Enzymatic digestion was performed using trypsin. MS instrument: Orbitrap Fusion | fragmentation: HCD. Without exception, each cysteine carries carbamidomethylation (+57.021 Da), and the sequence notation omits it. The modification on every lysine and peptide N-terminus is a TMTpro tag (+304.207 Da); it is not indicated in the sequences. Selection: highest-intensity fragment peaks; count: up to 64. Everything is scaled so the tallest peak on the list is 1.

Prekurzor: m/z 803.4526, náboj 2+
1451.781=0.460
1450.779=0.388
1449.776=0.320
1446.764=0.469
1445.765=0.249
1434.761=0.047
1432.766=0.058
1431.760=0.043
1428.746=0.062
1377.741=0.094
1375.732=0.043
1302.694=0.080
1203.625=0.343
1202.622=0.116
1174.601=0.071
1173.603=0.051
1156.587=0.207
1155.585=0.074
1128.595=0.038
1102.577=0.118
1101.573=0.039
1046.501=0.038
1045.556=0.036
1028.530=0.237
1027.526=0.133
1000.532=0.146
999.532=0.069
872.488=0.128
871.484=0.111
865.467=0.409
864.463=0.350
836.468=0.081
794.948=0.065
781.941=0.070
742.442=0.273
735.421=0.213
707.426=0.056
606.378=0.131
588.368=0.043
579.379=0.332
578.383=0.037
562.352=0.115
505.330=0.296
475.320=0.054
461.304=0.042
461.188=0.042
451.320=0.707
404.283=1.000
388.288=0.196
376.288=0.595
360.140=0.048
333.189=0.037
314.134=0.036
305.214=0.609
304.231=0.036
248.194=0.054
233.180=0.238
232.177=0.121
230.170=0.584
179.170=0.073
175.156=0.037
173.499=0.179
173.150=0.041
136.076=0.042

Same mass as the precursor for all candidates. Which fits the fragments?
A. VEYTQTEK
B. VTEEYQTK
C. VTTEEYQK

Choice C (VTTEEYQK).

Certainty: confident
Peak identities: 136.076 (Imm-Y), 305.214 (cleaved tag), 360.140 (int TEE), 376.288 (a1+), 404.283 (b1+), 451.320 (y1+), 461.188 (int TTEE), 505.330 (b2+), 562.352 (y2-NH3+), 578.383 (a3+), 579.379 (y2+), 588.368 (b3-H2O+), 606.378 (b3+), 707.426 (a4+), 735.421 (b4+), 742.442 (y3+), 836.468 (a5+), 864.463 (b5+), 871.484 (y4+), 999.532 (a6+), 1000.532 (y5+), 1027.526 (b6+), 1101.573 (y6+), 1155.585 (b7+), 1202.622 (y7+)